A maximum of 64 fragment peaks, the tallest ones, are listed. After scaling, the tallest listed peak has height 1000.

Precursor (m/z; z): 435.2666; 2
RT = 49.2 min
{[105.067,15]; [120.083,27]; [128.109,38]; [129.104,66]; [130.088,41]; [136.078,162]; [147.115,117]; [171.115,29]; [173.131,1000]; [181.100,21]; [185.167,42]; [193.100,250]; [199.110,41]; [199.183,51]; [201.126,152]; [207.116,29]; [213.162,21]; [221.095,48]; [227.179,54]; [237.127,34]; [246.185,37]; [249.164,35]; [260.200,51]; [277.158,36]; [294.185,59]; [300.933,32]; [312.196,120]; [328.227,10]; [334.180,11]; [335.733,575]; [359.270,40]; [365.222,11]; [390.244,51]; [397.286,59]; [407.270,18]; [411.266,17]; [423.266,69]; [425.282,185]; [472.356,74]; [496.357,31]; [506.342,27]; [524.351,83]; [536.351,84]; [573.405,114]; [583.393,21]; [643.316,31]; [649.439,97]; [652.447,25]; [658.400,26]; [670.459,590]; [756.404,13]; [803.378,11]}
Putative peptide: GYIIYLK
ID confidence: 98%
Modifications: none; Molecular formula: C44H68N8O10; Bonds covered: 5 of 6; Protein: Probable cell division protein WhiA (whiA, A0A1D2LG25); Protein positions: 180-186; Order not shown by the fragments: G1-Y2
Peak labels: a2 193.10, imm(Y) 136.08, y1 147.12, y5 649.44, y4 536.35, y3 423.27, y1-H2O 129.10, y2 260.20, b2 221.10, y1-NH3 130.09, b3 334.18

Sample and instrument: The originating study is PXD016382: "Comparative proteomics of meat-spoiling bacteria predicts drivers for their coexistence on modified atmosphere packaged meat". Conditions of this sample: material: bacterial cells; medium: meat simulation medium; time: exponential growth phase. Protein digestion was performed with trypsin. The peptide ions were fragmented by HCD; the mass spectrometer was Q Exactive HF-X.